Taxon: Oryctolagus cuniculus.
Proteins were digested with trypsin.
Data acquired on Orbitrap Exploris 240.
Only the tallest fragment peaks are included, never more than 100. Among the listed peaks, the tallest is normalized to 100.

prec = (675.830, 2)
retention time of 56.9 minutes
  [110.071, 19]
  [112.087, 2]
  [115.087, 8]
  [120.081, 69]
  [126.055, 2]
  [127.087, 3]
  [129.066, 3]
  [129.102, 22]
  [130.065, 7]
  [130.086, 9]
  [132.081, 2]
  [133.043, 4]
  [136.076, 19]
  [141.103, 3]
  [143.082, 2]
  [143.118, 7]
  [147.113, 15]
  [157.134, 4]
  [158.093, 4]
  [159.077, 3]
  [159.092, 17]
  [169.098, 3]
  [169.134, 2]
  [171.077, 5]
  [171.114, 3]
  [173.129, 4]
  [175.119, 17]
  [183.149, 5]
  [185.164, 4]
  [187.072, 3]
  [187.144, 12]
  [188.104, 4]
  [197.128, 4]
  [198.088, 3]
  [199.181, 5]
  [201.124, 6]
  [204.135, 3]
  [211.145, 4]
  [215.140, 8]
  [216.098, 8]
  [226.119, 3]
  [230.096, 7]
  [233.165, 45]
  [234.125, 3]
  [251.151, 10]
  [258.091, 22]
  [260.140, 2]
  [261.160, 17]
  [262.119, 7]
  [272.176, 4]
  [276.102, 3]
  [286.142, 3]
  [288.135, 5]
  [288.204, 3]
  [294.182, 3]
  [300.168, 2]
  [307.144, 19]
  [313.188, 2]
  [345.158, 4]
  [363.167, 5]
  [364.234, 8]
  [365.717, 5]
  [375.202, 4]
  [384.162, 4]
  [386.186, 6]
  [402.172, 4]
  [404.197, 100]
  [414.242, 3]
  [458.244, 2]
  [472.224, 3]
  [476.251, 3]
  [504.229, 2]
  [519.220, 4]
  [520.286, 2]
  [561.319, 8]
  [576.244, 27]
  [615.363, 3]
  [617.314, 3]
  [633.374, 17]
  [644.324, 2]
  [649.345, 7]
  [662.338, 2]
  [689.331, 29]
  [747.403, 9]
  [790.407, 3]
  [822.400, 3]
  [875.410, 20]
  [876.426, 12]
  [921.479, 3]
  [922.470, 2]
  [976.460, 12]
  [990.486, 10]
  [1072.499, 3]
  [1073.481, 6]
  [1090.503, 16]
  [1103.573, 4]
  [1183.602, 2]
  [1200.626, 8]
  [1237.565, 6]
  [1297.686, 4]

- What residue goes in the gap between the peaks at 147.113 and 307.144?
  The spacing comes out at 160.031. That corresponds to cysteine (C) with carbamidomethylation, residue mass 160.031.

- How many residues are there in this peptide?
  Its length is 11 residues.

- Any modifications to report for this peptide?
  Yes, it bears carbamidomethylation on C10.

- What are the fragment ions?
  {"404.197": "y3", "120.081": "immonium F", "233.165": "a2", "689.331": "y6", "576.244": "y5", "129.102": "y1-18", "258.091": "PC[+57.0215] internal", "875.410": "y7", "307.144": "y2", "159.092": "immonium W", "261.160": "b2", "1090.503": "y9", "147.113": "y1", "976.460": "y8", "130.086": "y1-17", "216.098": "NT internal", "262.119": "FN internal", "230.096": "PC[+57.0215]-28 internal", "143.118": "LG-28 internal", "1073.481": "y9-17", "1237.565": "y10", "386.186": "y3-18", "288.135": "TW internal", "363.167": "FNT internal", "519.220": "y4", "133.043": "immonium C(cam)", "345.158": "FNT-18 internal", "375.202": "b3", "188.104": "NT-28 internal", "198.088": "NT-18 internal", "171.114": "LG internal", "476.251": "b4", "472.224": "WLGD internal", "286.142": "LGD internal", "234.125": "FN-28 internal", "1072.499": "y9-18", "260.140": "TW-28 internal", "644.324": "b5-18", "458.244": "b4-18"}

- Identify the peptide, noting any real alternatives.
  1. IFNTWLGDPC[+57.0215]K: confident, 99%
Likely interfering peptide: LHLPTAPPPLNEGESLVSR, 3+, precursor 676.37. Ions: y1 175.119, b2 251.151, b3 364.234, b6 633.374, y7 747.403, y9 990.486, y10 1103.573, y11 1200.626, y12 1297.686